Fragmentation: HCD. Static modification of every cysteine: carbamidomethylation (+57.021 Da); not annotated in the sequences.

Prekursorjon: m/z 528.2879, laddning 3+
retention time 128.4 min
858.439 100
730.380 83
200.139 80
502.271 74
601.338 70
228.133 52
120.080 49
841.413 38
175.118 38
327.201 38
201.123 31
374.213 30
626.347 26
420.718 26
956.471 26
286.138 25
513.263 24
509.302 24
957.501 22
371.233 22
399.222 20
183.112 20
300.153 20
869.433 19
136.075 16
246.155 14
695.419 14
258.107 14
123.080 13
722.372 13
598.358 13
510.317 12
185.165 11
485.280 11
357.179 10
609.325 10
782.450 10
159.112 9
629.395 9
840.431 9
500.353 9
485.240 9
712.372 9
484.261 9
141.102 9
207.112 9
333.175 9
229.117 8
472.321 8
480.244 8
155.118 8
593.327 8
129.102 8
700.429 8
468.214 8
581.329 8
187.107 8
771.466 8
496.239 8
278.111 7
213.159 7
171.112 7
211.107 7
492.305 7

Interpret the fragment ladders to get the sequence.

With a charge of 3+, the precursor at m/z 528.2879 amounts to 1581.842 Da as a neutral molecule.

y ladder (C-terminus first), start = water + proton (19.018):
y1 175.118: +156.100 = R
y2 246.155: +71.037 = A
y3 374.213: +128.058 = Q
y4 502.271: +128.058 = Q
y5 601.338: +99.067 = V
y6 730.380: +129.042 = E
y7 858.439: +128.059 = Q
y8 957.501: +99.062 = V
Between the last y ion and the whole peptide (MH+): 625.35 = a gap, left open

With a proton (1.007) as the starting point, the b ladder from the N-terminus reads:
b2 228.133: +227.126 = a mass that would fit A + R, or L/I + N, or Q + V
b3 327.201: +99.068 = V
b? 513.263: +186.062 = a mass that would fit W, or A + D, or E + G
b? 626.347: +113.084 = L/I

Result: [227.126 Da]V[186.062 Da]LVQEVQQAR, incomplete where a mass is shown. Each L may be isoleucine.

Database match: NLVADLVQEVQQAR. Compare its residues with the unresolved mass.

NL weighs 227.127, for the gap of 227.126.
AD weighs 186.064, for the gap of 186.062.
Whole peptide: calculated 1581.847 Da, measured 1581.842.

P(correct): 99%
Peaks accounted for: 171.112 int VA | 175.118 y1 | 185.165 int LV-CO | 200.139 a2 | 201.123 int DL-CO | 211.107 b2-NH3 | 213.159 int LV | 228.133 b2 | 229.117 int DL | 246.155 y2 | 258.107 int QE | 286.138 int VAD | 300.153 int ADL | 327.201 b3 | 357.179 y6-NH3(2+) | 374.213 y3 | 399.222 int LVAD | 420.718 y7-H2O(2+) | 484.261 y4-H2O | 485.240 y4-NH3 | 496.239 b5-NH3 | 502.271 y4 | 513.263 b5 | 601.338 y5 | 609.325 b6-NH3 | 626.347 b6 | 712.372 y6-H2O | 730.380 y6 | 840.431 y7-H2O | 841.413 y7-NH3 | 858.439 y7 | 957.501 y8